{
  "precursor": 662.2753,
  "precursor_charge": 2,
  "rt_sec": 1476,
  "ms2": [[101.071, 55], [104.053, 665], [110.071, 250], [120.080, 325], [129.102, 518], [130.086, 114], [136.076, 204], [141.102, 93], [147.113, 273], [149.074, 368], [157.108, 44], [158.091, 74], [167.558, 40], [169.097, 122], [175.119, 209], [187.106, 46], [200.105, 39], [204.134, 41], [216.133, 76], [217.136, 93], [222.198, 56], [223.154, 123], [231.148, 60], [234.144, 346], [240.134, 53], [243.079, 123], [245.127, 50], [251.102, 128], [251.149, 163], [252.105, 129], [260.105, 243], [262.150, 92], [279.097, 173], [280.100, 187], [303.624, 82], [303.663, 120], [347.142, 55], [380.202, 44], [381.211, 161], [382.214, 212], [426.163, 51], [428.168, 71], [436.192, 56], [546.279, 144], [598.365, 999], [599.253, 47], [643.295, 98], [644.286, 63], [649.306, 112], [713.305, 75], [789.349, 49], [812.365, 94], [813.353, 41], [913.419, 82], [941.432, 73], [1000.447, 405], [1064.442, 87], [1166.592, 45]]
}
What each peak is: y1 +R (175.119); y3 +NM[+15.9949] (436.192); y4 +Y (599.253); y5 +N (713.305); y8 +STY (1064.442); b2 +MQ (260.105); b3 +S (347.142); y1-18 (157.108); y1-17 (158.091); y5-64 (649.306); y6-64 (812.365); y8-64 (1000.447); b2-17 (243.079); Q immonium (101.071); M immonium (104.053); Y immonium (136.076)
Candidates: {"MQSTYNYNM[+15.9949]R": 0.99}
PTMs: oxidation on M9
Elemental formula: C54H82N16O19S2
Precursor mass error: -1.7 ppm
Cleavages seen: 6 of 9
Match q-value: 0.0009
Protein: Double-stranded RNA-binding protein Staufen homolog 1 (STAU1, O95793)
Protein positions: 99-108

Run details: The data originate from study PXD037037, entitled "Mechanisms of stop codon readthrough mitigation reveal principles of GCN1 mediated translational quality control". Species in the dataset: Caenorhabditis elegans and Homo sapiens. The digestion used trypsin. Instrument = Q Exactive HF; fragmentation = HCD.